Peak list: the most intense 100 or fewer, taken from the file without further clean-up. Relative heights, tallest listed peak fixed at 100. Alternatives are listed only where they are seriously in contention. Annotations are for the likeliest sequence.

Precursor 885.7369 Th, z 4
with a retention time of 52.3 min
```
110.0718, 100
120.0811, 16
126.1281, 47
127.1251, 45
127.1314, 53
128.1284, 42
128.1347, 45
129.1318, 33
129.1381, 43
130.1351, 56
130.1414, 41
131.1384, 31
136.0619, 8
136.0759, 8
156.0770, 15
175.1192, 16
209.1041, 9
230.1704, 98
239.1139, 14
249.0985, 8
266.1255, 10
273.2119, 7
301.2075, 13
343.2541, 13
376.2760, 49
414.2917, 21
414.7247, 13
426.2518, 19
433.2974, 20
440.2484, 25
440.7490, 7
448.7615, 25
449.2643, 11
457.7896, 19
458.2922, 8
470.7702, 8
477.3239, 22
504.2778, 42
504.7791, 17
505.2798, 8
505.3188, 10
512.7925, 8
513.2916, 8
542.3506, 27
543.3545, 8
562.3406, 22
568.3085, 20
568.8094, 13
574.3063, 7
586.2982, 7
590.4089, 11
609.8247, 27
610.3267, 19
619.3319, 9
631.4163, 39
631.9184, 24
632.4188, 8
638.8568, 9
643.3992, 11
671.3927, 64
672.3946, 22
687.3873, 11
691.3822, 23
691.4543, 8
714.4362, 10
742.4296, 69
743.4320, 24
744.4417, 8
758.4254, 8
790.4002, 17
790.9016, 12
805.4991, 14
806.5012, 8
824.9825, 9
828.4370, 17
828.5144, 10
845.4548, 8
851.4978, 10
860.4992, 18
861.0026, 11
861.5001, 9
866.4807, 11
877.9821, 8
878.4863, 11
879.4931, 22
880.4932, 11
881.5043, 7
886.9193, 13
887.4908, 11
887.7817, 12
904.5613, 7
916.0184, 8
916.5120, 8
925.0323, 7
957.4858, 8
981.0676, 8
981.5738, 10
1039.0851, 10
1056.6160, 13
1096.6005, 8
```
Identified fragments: imm. H 110.0718 | reporter 126.1281 | reporter 127.1251 | reporter 127.1314 | reporter 128.1284 | reporter 128.1347 | reporter 129.1318 | reporter 129.1381 | reporter 130.1351 | reporter 130.1414 | reporter 131.1384 | int AH 209.1041 | cleaved tag 230.1704 | int HQ 266.1255 | a(1) 273.2119 | b(1) 301.2075 | y(1) 376.2760 | b(2) 414.2917 | b(6)^2 440.2484 | b(6)^2 M+1 440.7490 | y(2) 477.3239 | b(7)^2 504.2778 | b(7)^2 M+1 504.7791 | b(7)^2 M+2 505.2798 | b(3) 542.3506 | b(3) M+1 543.3545 | b(8)^2 568.3085 | b(8)^2 M+1 568.8094 | y(3) 590.4089 | b(9)-H2O^2 609.8247 | b(9)-H2O^2 M+1 610.3267 | y(7)^2 631.4163 | y(7)^2 M+1 631.9184 | y(7)^2 M+2 632.4188 | a(4) 643.3992 | b(4) 671.3927 | b(4) M+1 672.3946 | y(4) 691.4543 | a(5) 714.4362 | b(5) 742.4296 | b(5) M+1 743.4320 | b(5) M+2 744.4417 | b(12)^2 790.4002 | b(12)^2 M+1 790.9016 | y(5) 805.4991 | y(5) M+1 806.5012 | y(10)^2 824.9825 | y(11)-H2O^2 851.4978 | y(11)^2 860.4992 | y(11)^2 M+1 861.0026 | y(11)^2 M+2 861.5001 | b(6) 879.4931 | b(6) M+1 880.4932 | b(6) M+2 881.5043 | y(6) 904.5613 | y(12)-NH3^2 916.0184 | y(12)-NH3^2 M+1 916.5120 | y(13)^2 981.0676 | y(13)^2 M+1 981.5738
Proposed sequence: (+229.16)-ALQEAHQQTLDDLQAE(+14.02)EDK(+229.16)VNTLTK(+229.16), 0.65 / (+229.16)-ALQEAHQQTLDDLQAEE(+14.02)DK(+229.16)VNTLTK(+229.16), 0.20
The doubt is over which residue is modified.

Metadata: The sample derives from Mus musculus. Enzyme: trypsin. Spectra from Q Exactive, fragmentation method HCD.